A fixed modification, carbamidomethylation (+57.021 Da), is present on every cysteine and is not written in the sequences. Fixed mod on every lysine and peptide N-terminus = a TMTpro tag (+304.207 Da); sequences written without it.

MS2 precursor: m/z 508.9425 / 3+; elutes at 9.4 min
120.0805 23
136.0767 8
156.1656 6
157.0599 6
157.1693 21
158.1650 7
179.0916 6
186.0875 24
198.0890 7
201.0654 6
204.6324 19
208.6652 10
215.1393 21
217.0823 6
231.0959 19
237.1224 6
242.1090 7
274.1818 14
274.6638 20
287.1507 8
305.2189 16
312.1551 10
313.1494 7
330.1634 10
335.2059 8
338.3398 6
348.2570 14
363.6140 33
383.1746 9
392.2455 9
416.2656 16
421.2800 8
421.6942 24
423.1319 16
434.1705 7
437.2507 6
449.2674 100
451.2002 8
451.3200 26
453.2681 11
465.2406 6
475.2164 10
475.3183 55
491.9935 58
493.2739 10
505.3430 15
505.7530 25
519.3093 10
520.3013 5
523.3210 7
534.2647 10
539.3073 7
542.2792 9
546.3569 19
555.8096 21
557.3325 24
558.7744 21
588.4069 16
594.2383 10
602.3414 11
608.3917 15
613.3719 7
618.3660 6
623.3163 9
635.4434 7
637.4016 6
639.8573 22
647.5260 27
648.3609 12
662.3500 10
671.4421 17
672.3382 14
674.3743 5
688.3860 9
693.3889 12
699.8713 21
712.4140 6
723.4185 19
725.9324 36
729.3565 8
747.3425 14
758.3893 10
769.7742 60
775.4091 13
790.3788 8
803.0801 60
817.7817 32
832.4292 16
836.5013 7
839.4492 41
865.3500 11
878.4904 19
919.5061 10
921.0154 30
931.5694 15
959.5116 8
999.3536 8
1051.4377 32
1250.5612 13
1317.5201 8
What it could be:
1) SGPFGQIFRPD [35%]
2) SGPFGQLFRPD [35%]
Observed mass: 1523.806 Da
Matched peaks (first sequence): 120.0805 (imm. F), 231.0959 (y2), 392.2455 (b1), 449.2674 (b2), 534.2647 (y4), 558.7744 (y10-NH3^2+), 693.3889 (b4), 758.3893 (y6-NH3), 775.4091 (y6), 832.4292 (y7)

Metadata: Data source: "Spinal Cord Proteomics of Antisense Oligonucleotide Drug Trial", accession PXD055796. Origin (species): Homo sapiens. Recorded for this sample: run type: fraction series; material: spinal cord tissue; extract: high-pH reversed-phase peptide fraction; fraction: 05. Digestion was done with trypsin. Mass spectrometer Orbitrap Astral, fragmentation HCD.